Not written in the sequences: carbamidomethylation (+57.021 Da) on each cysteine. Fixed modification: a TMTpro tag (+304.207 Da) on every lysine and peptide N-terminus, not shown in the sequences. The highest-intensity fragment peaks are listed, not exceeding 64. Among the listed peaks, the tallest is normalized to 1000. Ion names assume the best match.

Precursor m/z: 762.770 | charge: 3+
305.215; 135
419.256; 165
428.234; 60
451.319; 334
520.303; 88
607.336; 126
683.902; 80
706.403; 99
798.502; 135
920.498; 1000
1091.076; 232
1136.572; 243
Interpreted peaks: 451.319 (y1); 798.502 (y4); 683.902 (y9(2+)); 419.256 (b1); 520.303 (b2); 607.336 (b3); 706.403 (b4); 920.498 (b6); 1136.572 (b8); 305.215 (whole tag)
Peptide candidates:
1. NTSVVDSEPVRFTVK	99%
Mods: only the fixed ones
Formula: C89[13C]14H170N22[15N]4O31
Explained intensity: 89%
Backbone bonds with an ion: 8 of 14
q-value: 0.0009
Protein match: Nexilin (NEXN, Q0ZGT2)
Residues: 590-604
Observed mass: 2285.288 Da

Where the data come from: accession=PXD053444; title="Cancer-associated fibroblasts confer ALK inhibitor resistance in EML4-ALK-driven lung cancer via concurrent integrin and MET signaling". Sample: Homo sapiens. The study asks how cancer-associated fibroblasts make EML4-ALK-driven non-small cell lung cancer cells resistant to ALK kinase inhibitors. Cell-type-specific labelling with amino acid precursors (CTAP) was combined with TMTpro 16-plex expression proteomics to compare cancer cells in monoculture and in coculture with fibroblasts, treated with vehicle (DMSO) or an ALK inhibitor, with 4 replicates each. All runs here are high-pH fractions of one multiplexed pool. Conditions of this sample: run type: fraction series; extract: whole proteome (no phospho-enrichment); tmt channels: vehicle (DMSO) or ALK inhibitor (AL1), monoculture or coculture with fibroblasts, 4 replicates each; fraction: 16. Enzymatic digestion was performed using trypsin. The mass spectrometer was Q Exactive.